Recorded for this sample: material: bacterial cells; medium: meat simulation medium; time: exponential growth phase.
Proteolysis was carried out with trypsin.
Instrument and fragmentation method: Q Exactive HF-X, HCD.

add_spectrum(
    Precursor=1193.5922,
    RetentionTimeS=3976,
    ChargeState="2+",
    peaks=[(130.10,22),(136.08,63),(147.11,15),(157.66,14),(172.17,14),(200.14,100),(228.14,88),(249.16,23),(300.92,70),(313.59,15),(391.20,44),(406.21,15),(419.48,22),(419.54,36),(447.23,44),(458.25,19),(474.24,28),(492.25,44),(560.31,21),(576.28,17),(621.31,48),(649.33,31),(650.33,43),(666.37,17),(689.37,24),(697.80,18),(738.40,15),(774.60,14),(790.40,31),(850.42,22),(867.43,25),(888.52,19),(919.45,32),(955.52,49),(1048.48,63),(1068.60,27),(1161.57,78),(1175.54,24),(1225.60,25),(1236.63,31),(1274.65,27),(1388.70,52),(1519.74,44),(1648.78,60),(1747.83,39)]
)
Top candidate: NIYTFVEMNILEETELNGEK - 99%
Mods: none; Elemental formula: C105H164N24O37S; Calculated monoisotopic mass: 2385.1410 Da; Mass error: +12.1 ppm; Share of listed intensity explained: 63%; Bond coverage: 15 of 19; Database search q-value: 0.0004; From protein: Fur family transcriptional regulator (RAK27_04890, A0AAW9K0D1)
Ion assignments: y1 at 147.11 | y4 at 447.23 | y5 at 560.31 | y7 at 790.40 | y8 at 919.45 | y9 at 1048.48 | y10 at 1161.57 | y11 at 1274.65 | y12 at 1388.70 | y13 at 1519.74 | y14 at 1648.78 | y15 at 1747.83 | b2 at 228.14 | b3 at 391.20 | b4 at 492.25 | b6 at 738.40 | b7 at 867.43 | b10 at 1225.60 | b4-H2O at 474.24 | b5-H2O at 621.31 | a2 at 200.14 | imm Y at 136.08